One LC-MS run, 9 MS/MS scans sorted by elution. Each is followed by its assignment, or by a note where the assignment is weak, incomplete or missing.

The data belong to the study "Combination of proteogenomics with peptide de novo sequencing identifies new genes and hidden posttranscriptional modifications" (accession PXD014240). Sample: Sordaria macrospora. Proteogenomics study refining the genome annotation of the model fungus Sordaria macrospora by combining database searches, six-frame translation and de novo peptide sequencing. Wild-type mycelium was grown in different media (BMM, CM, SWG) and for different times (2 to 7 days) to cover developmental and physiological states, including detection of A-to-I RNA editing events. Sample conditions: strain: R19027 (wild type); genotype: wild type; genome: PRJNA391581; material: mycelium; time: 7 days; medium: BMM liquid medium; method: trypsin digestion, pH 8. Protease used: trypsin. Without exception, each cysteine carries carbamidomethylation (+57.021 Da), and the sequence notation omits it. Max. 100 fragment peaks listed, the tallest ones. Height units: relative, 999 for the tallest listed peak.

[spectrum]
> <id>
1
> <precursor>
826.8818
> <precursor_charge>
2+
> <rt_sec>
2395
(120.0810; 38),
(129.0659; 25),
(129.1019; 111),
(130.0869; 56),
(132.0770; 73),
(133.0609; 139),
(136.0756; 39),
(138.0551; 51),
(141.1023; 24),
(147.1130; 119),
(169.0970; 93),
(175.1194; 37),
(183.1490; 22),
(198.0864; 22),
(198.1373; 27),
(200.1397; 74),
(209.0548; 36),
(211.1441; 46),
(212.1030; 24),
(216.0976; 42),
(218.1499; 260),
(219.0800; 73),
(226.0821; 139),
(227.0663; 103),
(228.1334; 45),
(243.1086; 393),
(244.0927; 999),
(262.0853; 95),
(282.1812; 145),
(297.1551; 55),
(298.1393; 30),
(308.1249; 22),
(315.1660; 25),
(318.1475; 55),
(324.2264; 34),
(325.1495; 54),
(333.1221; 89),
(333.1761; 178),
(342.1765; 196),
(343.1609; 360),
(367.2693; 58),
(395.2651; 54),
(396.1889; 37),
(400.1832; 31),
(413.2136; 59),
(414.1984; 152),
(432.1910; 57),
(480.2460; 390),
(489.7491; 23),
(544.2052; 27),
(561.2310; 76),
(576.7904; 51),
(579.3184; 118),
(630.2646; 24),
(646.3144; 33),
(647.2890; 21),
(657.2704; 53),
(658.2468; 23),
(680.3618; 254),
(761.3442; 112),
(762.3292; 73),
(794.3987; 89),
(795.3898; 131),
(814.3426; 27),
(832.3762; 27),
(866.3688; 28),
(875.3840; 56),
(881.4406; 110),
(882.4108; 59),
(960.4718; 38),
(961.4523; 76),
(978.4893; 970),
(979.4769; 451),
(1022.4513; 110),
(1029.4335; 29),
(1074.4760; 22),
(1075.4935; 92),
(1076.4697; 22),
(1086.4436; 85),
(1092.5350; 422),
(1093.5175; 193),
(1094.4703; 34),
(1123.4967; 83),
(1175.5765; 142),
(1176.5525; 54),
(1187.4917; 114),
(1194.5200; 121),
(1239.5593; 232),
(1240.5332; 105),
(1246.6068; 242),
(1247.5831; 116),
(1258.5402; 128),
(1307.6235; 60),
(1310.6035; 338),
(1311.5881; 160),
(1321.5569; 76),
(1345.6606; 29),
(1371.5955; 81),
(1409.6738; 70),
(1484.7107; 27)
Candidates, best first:
1. N(deam)QVAM(ox)NPSNTVFDAK: 80%
2. NQ(deam)VAM(ox)NPSNTVFDAK: 20%
Taxon: Sordaria macrospora
Peaks accounted for for the leading candidate:
Imm-F: 120.08
y_1-H2O+: 129.10
y_1-NH3+: 130.09
y_1+: 147.11
y_2-H2O+: 200.14
internal NP: 212.10
a_2+: 216.10
y_2+: 218.15
internal AM(ox): 219.08
b_2-H2O+: 226.08
b_2-NH3+: 227.07
internal QV: 228.13
b_2+: 244.09
internal M(ox)N: 262.09
a_3+: 315.17
internal VAM(ox): 318.15
b_3-H2O+: 325.15
internal AM(ox)N: 333.12
y_3+: 333.18
b_3+: 343.16
b_4-H2O+: 396.19
internal PSNT: 400.18
b_4+: 414.20
internal VAM(ox)N: 432.19
y_4+: 480.25
y_9++: 489.75
b_5-NH3+: 544.21
b_5+: 561.23
y_5+: 579.32
y_12-NH3++: 647.29
b_6-H2O+: 657.27
b_6-NH3+: 658.25
y_6+: 680.36
y_7+: 794.40
y_8+: 881.44
y_9-H2O+: 960.47
y_9+: 978.49
y_10+: 1092.54
y_11-CH4SO+: 1175.58
y_11+: 1239.56
y_12-CH4SO+: 1246.61
y_12+: 1310.60
y_13+: 1409.67

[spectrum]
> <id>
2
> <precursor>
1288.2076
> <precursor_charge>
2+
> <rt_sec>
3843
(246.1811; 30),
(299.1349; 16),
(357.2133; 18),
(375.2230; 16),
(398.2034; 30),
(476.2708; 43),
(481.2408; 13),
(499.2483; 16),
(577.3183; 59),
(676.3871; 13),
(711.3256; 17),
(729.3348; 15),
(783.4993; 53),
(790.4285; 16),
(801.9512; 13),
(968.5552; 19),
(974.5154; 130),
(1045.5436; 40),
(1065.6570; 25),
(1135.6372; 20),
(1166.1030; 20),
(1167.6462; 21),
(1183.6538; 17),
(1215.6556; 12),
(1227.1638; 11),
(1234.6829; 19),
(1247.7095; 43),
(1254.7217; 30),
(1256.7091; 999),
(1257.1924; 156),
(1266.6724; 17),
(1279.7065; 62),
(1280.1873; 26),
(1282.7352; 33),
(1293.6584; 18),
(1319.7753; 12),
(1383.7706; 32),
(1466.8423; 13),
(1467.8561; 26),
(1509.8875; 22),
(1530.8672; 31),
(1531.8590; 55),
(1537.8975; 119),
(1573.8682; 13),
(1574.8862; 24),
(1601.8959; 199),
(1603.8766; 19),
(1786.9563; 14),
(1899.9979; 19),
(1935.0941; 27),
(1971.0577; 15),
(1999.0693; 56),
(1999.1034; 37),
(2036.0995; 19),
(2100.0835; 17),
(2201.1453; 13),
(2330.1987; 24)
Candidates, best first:
1. IETGVLK(me3)PGM(ox)VVTFAPSNVTTEVK: 70%
2. IETGVLK(me3)P(ox)GMVVTFAPSNVTTEVK: 10%
Peaks accounted for for the leading candidate:
y_2+: 246.18
internal PSN: 299.13
y_3-H2O+: 357.21
y_3+: 375.22
internal PSNV: 398.20
y_4+: 476.27
internal PSNVT: 499.25
y_5+: 577.32
y_6+: 676.39
b_7+: 783.50
y_7+: 790.43
y_9+: 974.52
y_10+: 1045.54
b_11+: 1183.65
prec-NH3++: 1279.71
b_12+: 1282.74
y_12+: 1293.66
b_13+: 1383.77
b_14+: 1530.87
b_14+ iso1: 1531.86
b_15-CH4SO+: 1537.90
b_15+: 1601.90
b_18+: 1900.00
b_19-CH4SO+: 1935.09
b_19+: 1999.10
b_21+: 2201.15
b_22+: 2330.20

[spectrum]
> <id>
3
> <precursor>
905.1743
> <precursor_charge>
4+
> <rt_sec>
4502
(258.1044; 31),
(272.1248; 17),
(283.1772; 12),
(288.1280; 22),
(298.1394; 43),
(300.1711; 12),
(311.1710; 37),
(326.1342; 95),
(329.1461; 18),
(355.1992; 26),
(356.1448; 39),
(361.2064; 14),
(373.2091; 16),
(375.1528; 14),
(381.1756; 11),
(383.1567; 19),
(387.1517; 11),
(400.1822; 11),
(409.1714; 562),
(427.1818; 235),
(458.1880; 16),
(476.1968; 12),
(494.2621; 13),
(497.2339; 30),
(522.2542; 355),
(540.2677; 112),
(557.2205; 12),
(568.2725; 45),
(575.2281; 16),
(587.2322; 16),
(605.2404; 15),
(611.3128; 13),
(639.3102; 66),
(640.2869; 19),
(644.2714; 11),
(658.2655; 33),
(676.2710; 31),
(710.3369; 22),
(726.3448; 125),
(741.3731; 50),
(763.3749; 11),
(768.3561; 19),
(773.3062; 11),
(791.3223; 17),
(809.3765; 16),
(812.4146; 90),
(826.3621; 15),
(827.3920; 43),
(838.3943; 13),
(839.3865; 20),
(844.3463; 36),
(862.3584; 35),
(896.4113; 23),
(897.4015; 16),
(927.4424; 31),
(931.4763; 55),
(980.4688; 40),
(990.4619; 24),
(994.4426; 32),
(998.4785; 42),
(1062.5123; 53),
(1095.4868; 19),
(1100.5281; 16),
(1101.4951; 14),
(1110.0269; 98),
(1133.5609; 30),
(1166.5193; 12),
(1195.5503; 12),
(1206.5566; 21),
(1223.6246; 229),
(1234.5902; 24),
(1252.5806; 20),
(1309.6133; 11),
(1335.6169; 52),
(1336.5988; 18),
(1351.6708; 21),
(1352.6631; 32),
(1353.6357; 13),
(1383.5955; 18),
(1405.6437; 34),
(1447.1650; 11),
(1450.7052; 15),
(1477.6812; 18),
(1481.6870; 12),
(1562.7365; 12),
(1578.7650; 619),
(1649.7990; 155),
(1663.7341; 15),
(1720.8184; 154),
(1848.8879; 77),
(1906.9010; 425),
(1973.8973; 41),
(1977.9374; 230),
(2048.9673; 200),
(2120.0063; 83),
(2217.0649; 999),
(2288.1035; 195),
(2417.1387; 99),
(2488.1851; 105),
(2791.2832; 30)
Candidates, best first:
1. DN(-nh3)LTLWTSSEAEAPAAAGEAAPEEPKADAPAAEEPK: 70%
Peaks accounted for:
internal AEA: 272.12
a_3+: 298.14
internal LW: 300.17
internal APAA: 311.17
b_3+: 326.13
internal AAGE: 329.15
y_3-H2O+: 355.20
internal PEE: 356.14
y_3+: 373.21
internal SSEA: 375.15
b_4-H2O+: 409.17
b_4+: 427.18
internal PAAAGE: 497.23
b_5-H2O+: 522.25
b_5+: 540.27
b_6+: 726.34
y_7+: 741.37
y_24+++: 763.37
b_7-H2O+: 809.38
y_8+: 812.41
b_7+: 827.39
b_8-H2O+: 896.41
b_8-NH3+: 897.40
y_9+: 927.44
y_10-H2O+: 980.47
y_10+: 998.48
y_23-NH3++: 1100.53
prec+++: 1206.56
y_12+: 1223.62
y_13+: 1352.66
b_13-H2O+: 1383.60
y_15+: 1578.77
y_16+: 1649.80
y_19+: 1906.90
y_20+: 1977.94
y_21+: 2048.97
y_22+: 2120.01
y_23+: 2217.06
y_24+: 2288.10
y_25+: 2417.14
y_26+: 2488.19
y_29+: 2791.28

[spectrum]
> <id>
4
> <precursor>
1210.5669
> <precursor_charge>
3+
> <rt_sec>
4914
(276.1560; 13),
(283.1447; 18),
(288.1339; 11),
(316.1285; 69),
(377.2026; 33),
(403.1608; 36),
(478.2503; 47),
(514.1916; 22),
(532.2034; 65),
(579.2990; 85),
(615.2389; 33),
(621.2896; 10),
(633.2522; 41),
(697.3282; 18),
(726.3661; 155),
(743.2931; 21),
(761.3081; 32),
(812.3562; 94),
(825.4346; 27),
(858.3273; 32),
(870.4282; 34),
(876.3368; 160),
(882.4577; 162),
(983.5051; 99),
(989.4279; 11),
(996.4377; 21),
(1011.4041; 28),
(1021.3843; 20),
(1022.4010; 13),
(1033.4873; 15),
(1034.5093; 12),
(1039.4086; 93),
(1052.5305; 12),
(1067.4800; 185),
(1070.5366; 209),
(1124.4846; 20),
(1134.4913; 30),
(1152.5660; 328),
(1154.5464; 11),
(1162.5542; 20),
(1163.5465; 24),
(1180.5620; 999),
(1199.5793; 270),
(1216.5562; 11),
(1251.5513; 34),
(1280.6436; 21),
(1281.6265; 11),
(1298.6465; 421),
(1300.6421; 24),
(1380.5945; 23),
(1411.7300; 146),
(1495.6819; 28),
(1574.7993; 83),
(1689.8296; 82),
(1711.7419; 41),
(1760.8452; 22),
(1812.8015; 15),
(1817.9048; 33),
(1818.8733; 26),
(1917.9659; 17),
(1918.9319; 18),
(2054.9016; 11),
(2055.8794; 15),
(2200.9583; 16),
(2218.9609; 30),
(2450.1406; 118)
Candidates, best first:
1. FYTERDPSAIPW(diox)SETGADYIVESTGVFTTTEK: 85%
Taxon: Sordaria macrospora
Peaks accounted for:
y_2+: 276.16
a_2+: 283.14
internal PW(diox)-CO: 288.13
internal PW(diox): 316.13
y_3+: 377.20
internal PW(diox)S: 403.16
y_4+: 478.25
internal PW(diox)SE: 532.20
y_5+: 579.30
internal PW(diox)SET: 633.25
b_5+: 697.33
y_6+: 726.37
b_6+: 812.36
y_7+: 825.43
y_8+: 882.46
y_9+: 983.51
b_8+: 996.44
y_10-H2O+: 1052.53
b_9+: 1067.48
y_10+: 1070.54
a_10+: 1152.57
b_10-H2O+: 1162.55
b_10-NH3+: 1163.55
b_10+: 1180.56
y_11+: 1199.58
y_22-H2O++: 1216.56
y_12-H2O+: 1280.64
y_12-NH3+: 1281.63
y_12+: 1298.65
y_13+: 1411.73
b_12+: 1495.68
y_14+: 1574.80
y_15+: 1689.83
b_14+: 1711.74
y_16+: 1760.85
b_15+: 1812.80
y_18+: 1918.93
b_18+: 2055.88
b_19-H2O+: 2200.96
b_19+: 2218.96
y_22+: 2450.14

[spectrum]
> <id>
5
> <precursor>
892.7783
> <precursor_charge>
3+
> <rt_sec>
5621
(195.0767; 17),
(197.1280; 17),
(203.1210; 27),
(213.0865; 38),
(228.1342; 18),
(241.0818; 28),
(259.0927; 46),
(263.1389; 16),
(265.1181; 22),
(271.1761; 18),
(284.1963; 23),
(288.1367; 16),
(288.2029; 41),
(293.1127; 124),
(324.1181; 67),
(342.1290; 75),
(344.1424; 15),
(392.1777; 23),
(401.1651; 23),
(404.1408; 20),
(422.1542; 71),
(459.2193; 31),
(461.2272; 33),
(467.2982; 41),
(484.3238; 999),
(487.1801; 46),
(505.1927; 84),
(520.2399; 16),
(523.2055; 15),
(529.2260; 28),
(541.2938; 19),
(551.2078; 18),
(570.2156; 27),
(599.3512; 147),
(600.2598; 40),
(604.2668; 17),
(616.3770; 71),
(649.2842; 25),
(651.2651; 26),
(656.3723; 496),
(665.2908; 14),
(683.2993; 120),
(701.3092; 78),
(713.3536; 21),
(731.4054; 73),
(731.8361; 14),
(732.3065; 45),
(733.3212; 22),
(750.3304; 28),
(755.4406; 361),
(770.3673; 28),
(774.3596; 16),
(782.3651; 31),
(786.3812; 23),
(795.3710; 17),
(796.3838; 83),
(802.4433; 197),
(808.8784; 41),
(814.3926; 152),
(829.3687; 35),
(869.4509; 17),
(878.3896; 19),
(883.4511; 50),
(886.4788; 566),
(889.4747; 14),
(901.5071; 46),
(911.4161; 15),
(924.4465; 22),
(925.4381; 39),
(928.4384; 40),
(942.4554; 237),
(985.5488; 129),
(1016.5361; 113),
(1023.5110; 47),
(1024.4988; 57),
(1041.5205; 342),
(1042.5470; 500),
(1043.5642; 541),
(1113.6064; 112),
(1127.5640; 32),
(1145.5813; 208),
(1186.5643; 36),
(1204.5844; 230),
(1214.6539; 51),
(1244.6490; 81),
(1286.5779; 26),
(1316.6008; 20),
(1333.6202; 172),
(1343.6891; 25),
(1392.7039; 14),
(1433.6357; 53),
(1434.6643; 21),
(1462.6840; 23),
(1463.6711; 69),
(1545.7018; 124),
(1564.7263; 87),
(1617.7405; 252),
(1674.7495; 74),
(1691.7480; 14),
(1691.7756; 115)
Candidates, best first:
1. IN(deam)GDQATIQVYEETAGVMVGDPVLR: 80%
Peaks accounted for:
internal PV: 197.13
internal DP: 213.09
internal QV: 228.13
internal EE-H2O: 241.08
internal EE: 259.09
internal VY: 263.14
internal YE-CO: 265.12
y_2-NH3+: 271.18
internal GVM: 288.14
y_2+: 288.20
internal YE: 293.11
b_4+: 401.17
internal YEE: 422.15
y_4-NH3+: 467.30
y_4+: 484.32
internal QVYE: 520.24
internal YEET: 523.21
b_5+: 529.23
y_5+: 599.35
b_6+: 600.26
y_6+: 656.37
b_7-H2O+: 683.30
b_7+: 701.31
y_7+: 755.44
b_8-H2O+: 796.38
b_8+: 814.39
y_8-NH3+: 869.45
y_8+: 886.48
b_9-H2O+: 924.45
b_9+: 942.46
y_9+: 985.55
b_10-H2O+: 1023.51
b_10-NH3+: 1024.50
b_10+: 1041.52
y_11+: 1113.61
b_11-H2O+: 1186.56
b_11+: 1204.58
y_12+: 1214.65
b_12-NH3+: 1316.60
b_12+: 1333.62
y_13+: 1343.69
b_14-H2O+: 1545.70
b_15-NH3+: 1617.74
b_16-NH3+: 1674.75
b_16+: 1691.78

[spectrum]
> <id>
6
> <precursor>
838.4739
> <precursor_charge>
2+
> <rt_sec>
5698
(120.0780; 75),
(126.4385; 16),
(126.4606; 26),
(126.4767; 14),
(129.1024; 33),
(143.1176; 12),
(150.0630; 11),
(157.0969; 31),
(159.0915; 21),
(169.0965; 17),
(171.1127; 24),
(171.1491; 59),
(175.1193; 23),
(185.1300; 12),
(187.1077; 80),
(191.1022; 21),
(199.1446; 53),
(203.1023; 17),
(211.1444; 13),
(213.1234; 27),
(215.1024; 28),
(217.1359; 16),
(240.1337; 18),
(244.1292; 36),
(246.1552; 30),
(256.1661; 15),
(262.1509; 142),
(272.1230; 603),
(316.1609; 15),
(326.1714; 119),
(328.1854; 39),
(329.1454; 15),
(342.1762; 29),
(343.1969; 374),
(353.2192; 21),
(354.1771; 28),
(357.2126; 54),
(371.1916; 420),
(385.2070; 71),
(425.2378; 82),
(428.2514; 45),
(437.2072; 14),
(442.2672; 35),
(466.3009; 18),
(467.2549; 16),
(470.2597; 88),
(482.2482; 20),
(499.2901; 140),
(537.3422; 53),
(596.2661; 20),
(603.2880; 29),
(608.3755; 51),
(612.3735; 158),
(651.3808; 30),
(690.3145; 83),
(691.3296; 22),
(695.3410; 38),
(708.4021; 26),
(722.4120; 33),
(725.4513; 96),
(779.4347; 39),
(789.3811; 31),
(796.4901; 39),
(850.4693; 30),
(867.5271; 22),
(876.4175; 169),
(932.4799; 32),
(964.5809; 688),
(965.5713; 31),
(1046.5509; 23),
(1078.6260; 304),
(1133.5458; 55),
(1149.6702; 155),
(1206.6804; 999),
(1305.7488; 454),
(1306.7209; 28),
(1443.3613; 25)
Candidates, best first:
1. VGDVVGANPAAILAALN(-nh3)K: 75%
Peaks accounted for:
a_2+: 129.10
b_2+: 157.10
internal PA: 169.10
internal VV-CO: 171.15
internal AI: 185.13
internal DV-CO: 187.11
internal VV: 199.14
internal DV: 215.10
internal PAA: 240.13
y_2+: 244.13
internal VVG: 256.17
b_3+: 272.12
internal VGAN: 342.18
a_4+: 343.20
internal PAAI: 353.22
internal ANPA: 354.18
y_3+: 357.21
b_4+: 371.19
y_4+: 428.25
a_5+: 442.27
internal PAAIL: 466.30
b_5+: 470.26
y_5+: 499.29
internal PAAILA: 537.34
y_6+: 612.37
b_8-NH3+: 695.34
y_7+: 725.45
y_8+: 796.49
y_9+: 867.53
y_10+: 964.58
b_12-H2O+: 1046.55
y_11+: 1078.63
y_12+: 1149.67
y_13+: 1206.68
y_14+: 1305.75

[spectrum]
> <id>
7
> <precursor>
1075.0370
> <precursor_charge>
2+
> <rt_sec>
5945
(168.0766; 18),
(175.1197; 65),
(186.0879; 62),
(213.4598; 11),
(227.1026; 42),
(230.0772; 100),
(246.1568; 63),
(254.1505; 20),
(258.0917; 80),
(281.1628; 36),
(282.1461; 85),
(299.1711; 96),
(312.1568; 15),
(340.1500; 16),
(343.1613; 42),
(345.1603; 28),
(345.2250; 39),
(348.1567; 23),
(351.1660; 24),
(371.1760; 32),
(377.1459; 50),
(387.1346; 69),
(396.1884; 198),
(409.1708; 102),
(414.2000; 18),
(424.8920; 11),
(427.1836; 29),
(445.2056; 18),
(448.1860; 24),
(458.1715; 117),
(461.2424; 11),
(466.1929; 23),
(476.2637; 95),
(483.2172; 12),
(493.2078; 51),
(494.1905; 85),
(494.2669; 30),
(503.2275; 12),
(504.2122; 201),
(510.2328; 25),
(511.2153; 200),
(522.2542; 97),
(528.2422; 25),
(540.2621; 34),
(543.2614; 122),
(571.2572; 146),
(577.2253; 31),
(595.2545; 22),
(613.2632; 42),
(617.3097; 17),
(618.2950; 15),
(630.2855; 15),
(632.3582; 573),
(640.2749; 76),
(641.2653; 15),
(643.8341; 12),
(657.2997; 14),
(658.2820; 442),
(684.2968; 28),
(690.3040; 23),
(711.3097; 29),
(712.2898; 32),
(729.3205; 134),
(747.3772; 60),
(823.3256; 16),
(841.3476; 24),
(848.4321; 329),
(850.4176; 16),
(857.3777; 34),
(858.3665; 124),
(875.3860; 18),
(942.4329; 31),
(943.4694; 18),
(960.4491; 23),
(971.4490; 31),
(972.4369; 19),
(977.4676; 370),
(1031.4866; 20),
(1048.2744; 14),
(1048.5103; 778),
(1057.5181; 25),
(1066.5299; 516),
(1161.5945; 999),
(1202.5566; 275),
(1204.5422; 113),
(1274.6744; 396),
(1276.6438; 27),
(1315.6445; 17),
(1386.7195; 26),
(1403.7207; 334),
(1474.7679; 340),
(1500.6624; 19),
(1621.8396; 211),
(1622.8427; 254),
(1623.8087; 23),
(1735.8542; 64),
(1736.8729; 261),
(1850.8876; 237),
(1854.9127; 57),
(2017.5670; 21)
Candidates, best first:
1. QGLN(deam)NFAEILAETDGVMVAR: 85%
2. QGLNN(deam)FAEILAETDGVMVAR: 10%
Taxon: Sordaria macrospora
Peaks accounted for for the leading candidate:
b_2-H2O+: 168.08
y_1+: 175.12
b_2+: 186.09
internal N(deam)N: 230.08
y_2+: 246.16
b_3-H2O+: 281.16
b_3-NH3+: 282.15
b_3+: 299.17
internal LN(deam)N: 343.16
y_3+: 345.23
internal FAE: 348.16
internal N(deam)NF: 377.15
b_4-H2O+: 396.19
b_4+: 414.20
internal N(deam)NFA: 448.19
internal FAEI: 461.24
y_4+: 476.26
b_5-H2O+: 510.23
b_5-NH3+: 511.22
b_5+: 528.24
y_6+: 632.36
b_6-H2O+: 657.30
b_6-NH3+: 658.28
b_7-NH3+: 729.32
y_7+: 747.38
y_8+: 848.43
b_8-H2O+: 857.38
b_8-NH3+: 858.37
b_8+: 875.39
y_9-NH3+: 960.45
b_9-NH3+: 971.45
y_9+: 977.47
y_10-NH3+: 1031.49
y_10+: 1048.51
prec-NH3++: 1066.53
y_11+: 1161.59
y_12+: 1274.67
y_13-NH3+: 1386.72
y_13+: 1403.72
y_14+: 1474.77
b_14-NH3+: 1500.66
y_15+: 1621.84
y_15+ iso1: 1622.84
y_16+: 1735.85
y_17+: 1850.89

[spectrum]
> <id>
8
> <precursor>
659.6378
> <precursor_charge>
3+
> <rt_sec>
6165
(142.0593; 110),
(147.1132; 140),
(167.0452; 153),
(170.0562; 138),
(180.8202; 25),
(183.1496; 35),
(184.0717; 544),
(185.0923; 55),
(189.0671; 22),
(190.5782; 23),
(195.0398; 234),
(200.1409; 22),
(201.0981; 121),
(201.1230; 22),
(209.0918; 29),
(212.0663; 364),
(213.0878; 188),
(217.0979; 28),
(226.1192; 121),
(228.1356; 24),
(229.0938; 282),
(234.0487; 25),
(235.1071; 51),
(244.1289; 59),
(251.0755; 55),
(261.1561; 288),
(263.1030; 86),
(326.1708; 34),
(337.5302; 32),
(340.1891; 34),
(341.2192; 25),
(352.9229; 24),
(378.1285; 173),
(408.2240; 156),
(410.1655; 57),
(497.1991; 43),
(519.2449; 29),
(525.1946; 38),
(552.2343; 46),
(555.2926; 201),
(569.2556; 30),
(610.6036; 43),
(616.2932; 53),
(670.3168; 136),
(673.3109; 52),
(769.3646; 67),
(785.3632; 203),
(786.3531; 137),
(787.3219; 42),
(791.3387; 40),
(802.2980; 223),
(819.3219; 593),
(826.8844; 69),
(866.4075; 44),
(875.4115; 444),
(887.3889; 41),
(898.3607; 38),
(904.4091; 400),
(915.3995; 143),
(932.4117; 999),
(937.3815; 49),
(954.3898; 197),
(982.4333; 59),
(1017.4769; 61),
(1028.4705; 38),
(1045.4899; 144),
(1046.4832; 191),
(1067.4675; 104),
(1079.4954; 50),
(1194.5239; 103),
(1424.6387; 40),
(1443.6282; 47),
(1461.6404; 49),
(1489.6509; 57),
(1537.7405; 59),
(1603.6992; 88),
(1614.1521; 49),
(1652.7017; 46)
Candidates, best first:
1. NNPDLENLLFDDFFNK with a sodium ion in place of a proton (+21.982 Da); the site is not settled: 90%
Taxon: Sordaria macrospora
Peaks accounted for:
y_1+: 147.11
internal NL-CO: 200.14
a_2+: 201.10
b_2-NH3+: 212.07
internal NL: 228.14
b_2+: 229.09
internal FD-CO: 235.11
y_2-NH3+: 244.13
y_2+: 261.16
internal FD: 263.10
internal NLL: 341.22
internal FDD: 378.13
y_3+: 408.22
internal FDDF: 525.19
y_4+: 555.29
y_5+: 670.32
b_7-NH3+: 802.30
b_7+: 819.32
y_14-NH3++: 866.41
a_8+: 904.41
b_8+: 932.41
b_9-NH3+: 1028.47
b_9+: 1045.49

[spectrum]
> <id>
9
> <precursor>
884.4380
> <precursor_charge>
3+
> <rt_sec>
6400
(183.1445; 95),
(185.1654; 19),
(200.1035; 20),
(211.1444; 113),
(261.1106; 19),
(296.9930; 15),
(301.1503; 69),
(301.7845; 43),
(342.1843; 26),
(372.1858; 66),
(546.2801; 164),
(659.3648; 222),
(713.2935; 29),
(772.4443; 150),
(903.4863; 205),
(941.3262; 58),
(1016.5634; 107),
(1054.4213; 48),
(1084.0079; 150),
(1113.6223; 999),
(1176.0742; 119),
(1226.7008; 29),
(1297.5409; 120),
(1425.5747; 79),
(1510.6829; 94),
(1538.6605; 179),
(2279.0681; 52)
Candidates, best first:
1. TAQAINDFNNGEQLPLMILANWR with a sodium ion in place of a proton (+21.982 Da) (unlocalised): 90%
Taxon: Sordaria macrospora
Peaks accounted for:
internal AQ: 200.10
internal LP: 211.14
b_3+: 301.15
internal PLM: 342.18
b_4+: 372.19
y_4+: 546.28
y_5+: 659.36
y_6+: 772.44
y_7+: 903.49
y_8+: 1016.56
y_18++: 1084.01
y_9+: 1113.62
y_20++: 1176.07
y_10+: 1226.70
b_12+: 1297.54
b_13+: 1425.57
a_14+: 1510.68
b_14+: 1538.66